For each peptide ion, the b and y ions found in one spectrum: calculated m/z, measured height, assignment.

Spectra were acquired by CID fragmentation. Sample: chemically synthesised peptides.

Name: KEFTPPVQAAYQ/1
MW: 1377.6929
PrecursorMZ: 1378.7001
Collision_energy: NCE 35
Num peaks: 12
580.273 1 y5
679.341 1 y6
776.394 2 y7
799.435 9 b7
873.446 100 y8
927.493 12 b8
974.494 7 y9
998.531 13 b9
1069.568 26 b10
1121.563 3 y10
1232.631 59 b11
1250.605 4 y11

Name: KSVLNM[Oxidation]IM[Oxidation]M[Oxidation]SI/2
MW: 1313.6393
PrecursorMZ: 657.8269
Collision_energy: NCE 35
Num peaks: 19
219.134 3 y2
315.203 4 b3
366.169 16 y3
428.287 29 b4
475.246 7 b8++
513.205 34 y4
542.330 9 b5
548.764 35 b9++
592.280 100 b10++
626.289 98 y5
689.365 8 b6
773.324 13 y6
802.449 42 b7
887.367 33 y7
949.485 51 b8
1000.451 14 y8
1096.520 13 b9
1099.520 3 y9
1183.552 1 b10

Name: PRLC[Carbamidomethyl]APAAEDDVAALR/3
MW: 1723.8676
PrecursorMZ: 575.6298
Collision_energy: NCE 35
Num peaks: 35
175.119 2 y1
254.161 2 b2
288.203 11 y2
299.660 2 b5++
348.187 10 b6++
359.240 29 y3
380.203 2 y7++
383.705 19 b7++
419.224 43 b8++
430.277 81 y4
444.725 4 y8++
480.243 13 y9++
483.745 43 b9++
527.276 6 b4
529.346 24 y5
541.258 53 b10++
564.288 33 y11++
598.313 67 b5
599.807 53 y12++
644.373 29 y6
648.306 100 b12++
683.825 46 b13++
695.366 1 b6
719.343 23 b14++
736.364 2 y14++
759.400 48 y7
766.403 20 b7
775.885 19 b15++
837.440 17 b8
888.442 24 y8
959.479 11 y9
966.483 4 b9
1030.516 2 y10
1127.569 1 y11
1196.536 2 b11

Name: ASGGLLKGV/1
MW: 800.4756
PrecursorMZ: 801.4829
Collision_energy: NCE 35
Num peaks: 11
273.119 3 b4
303.203 37 y3
386.203 38 b5
416.287 22 y4
499.287 100 b6
529.371 3 y5
586.392 5 y6
627.382 56 b7
643.414 21 y7
684.404 77 b8
730.446 3 y8

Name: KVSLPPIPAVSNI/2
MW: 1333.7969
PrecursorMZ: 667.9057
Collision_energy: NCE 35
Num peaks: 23
246.145 3 y2
315.203 2 b3
333.177 7 y3
428.287 48 b4
432.245 3 y4
452.287 2 b9++
501.821 4 b10++
503.282 1 y5
525.340 2 b5
545.337 3 b11++
600.335 92 y6
602.358 29 b12++
622.392 3 b6
713.419 2 y7
735.476 100 b7
810.472 4 y8
832.529 2 b8
903.566 7 b9
907.525 92 y9
1002.635 25 b10
1020.609 3 y10
1089.667 7 b11
1107.641 2 y11

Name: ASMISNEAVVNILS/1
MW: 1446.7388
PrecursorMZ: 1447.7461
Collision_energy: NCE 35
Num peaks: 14
644.398 3 y6
715.435 5 y7
733.319 1 b7
804.356 3 b8
844.477 2 y8
903.424 13 b9
958.520 2 y9
1002.492 21 b10
1045.552 2 y10
1116.535 12 b11
1158.636 3 y11
1229.620 100 b12
1342.703 53 b13
1376.709 1 y13

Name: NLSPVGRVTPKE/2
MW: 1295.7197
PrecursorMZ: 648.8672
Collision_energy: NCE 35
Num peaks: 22
228.134 25 b2
276.155 5 y2
315.166 14 b3
373.208 38 y3
393.727 2 y7++
474.256 10 y4
491.788 49 y9++
511.287 3 b5
535.304 75 y10++
568.309 6 b6
573.324 5 y5
575.341 16 b11++
591.846 17 y11++
724.410 6 b7
729.425 5 y6
786.447 14 y7
823.478 11 b8
885.515 5 y8
924.526 100 b9
982.568 95 y9
1069.600 35 y10
1149.674 2 b11